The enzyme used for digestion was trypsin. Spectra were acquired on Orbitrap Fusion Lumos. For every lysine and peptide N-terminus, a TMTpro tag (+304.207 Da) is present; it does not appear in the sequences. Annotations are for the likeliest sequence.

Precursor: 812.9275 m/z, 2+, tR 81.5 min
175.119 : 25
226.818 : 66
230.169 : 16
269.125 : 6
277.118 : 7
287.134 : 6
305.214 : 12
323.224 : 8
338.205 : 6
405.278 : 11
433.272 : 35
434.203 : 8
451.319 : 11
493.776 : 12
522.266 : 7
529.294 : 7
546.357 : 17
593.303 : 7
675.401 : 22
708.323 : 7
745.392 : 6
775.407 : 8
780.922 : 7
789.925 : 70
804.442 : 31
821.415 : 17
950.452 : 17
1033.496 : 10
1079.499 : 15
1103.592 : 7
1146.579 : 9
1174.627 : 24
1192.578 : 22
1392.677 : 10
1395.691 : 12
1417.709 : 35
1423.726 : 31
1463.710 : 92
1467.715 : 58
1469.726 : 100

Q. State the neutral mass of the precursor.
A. Evaluating 2 × (m/z − 1.00728) gives 1623.840 Da.

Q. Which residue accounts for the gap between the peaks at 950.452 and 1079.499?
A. Subtraction gives 129.047, which matches the residue mass of glutamate (E) (129.043).

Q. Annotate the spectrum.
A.
- 175.119: y1
- 522.266: y4
- 593.303: y5
- 708.323: y6
- 821.415: y7
- 950.452: y8
- 1079.499: y9
- 1192.578: y10
- 433.272: b1
- 546.357: b2
- 675.401: b3
- 804.442: b4
- 1103.592: b7
- 1174.627: b8
- 287.134: y2-NH3
- 434.203: y3-NH3
- 405.278: a1
- 305.214: tag ion

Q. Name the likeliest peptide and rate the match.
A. QIEEIS[Formyl]AAFER
ID confidence: 90%

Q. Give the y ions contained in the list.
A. y1, y4, y5, y6, y7, y8, y9 and y10.

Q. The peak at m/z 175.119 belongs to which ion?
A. m/z 175.119 = y1; the last residue (R), charge 1+.